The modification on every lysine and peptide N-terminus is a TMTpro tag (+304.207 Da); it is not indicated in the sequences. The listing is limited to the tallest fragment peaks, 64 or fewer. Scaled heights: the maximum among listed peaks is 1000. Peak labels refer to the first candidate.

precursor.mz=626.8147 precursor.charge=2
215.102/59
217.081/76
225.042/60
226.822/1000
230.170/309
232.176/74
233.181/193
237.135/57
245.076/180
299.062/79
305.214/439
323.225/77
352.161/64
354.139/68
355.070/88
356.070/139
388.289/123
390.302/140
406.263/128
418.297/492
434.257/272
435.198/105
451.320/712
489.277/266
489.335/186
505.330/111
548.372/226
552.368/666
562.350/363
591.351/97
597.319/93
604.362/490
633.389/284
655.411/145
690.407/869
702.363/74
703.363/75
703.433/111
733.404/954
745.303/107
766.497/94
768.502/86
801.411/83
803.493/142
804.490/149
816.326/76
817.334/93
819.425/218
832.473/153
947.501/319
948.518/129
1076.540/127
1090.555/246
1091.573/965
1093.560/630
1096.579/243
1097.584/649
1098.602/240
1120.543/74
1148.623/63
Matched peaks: 418.297 = b1 | 489.335 = b2 | 604.362 = b3 | 733.404 = b4 | 832.473 = b5 | 947.501 = b6 | 1076.540 = b7 | 390.302 = a1 | 305.214 = intact tag
Sequence: LADEVDESA - very high
Formula: C46[13C]7H86N10[15N]2O22
Calculated monoisotopic mass: 1251.6155 Da
Error: -0.5 ppm
Matched intensity: 22%
Backbone bonds with an ion: 7 of 8
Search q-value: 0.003
Order not fixed by the main ion series: S8-A9

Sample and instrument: Protease for the digest: trypsin. Mass spectrometer: Orbitrap Fusion Lumos.